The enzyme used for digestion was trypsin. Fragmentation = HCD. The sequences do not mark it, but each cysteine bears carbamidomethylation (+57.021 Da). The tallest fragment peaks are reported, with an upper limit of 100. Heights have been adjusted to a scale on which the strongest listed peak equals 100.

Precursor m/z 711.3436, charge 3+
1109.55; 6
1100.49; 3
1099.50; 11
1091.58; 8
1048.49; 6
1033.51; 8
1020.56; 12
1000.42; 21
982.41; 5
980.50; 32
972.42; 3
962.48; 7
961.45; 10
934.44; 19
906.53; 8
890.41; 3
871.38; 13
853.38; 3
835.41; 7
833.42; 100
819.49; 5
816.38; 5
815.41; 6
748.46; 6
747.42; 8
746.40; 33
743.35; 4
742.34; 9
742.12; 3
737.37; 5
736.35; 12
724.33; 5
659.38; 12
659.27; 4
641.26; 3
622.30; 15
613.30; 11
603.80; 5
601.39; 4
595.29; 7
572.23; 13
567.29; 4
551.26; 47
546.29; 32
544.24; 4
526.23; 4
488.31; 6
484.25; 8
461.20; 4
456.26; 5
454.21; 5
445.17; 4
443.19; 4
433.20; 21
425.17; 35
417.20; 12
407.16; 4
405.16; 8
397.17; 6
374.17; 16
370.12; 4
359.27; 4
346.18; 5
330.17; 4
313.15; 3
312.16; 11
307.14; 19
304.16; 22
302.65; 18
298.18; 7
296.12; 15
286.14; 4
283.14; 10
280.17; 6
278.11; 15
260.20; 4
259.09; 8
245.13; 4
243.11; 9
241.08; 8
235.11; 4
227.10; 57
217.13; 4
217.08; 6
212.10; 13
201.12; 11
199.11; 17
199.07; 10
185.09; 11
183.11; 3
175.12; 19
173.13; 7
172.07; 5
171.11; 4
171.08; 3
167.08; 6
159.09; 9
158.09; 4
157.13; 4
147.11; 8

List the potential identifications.
PSLWEEEEVVTPNAPFCK - 0.90

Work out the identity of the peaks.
{"147.11": "y1", "159.09": "imm(W)", "167.08": "b2-H2O", "185.09": "b2", "280.17": "b3-H2O", "283.14": "int PNA", "298.18": "b3", "307.14": "y2", "405.16": "int PFC", "417.20": "y7++", "445.17": "int WEE", "454.21": "y3", "456.26": "a4", "484.25": "b4", "551.26": "y4", "595.29": "b5-H2O", "613.30": "b5", "622.30": "y5", "724.33": "b6-H2O", "736.35": "y6", "742.34": "b6", "816.38": "y7-NH3", "853.38": "b7-H2O", "871.38": "b7", "934.44": "y8", "972.42": "a8", "982.41": "b8-H2O", "1000.42": "b8", "1033.51": "y9", "1099.50": "b9"}

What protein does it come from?
phosphoenolpyruvate carboxykinase (GTP) (I3NX80), residues 3 to 20; the same sequence is also encoded elsewhere (other genes: 1).

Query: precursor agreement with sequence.
The calculated m/z equals 711.3383; accordingly, the error equals +7.4 ppm.

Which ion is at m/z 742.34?
The peak at m/z 742.34 is assigned to b6, which represents the first 6 residues (PSLWEE), charge 1+.

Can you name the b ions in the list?
b2, b3, b4, b5, b6, b7, b8 and b9.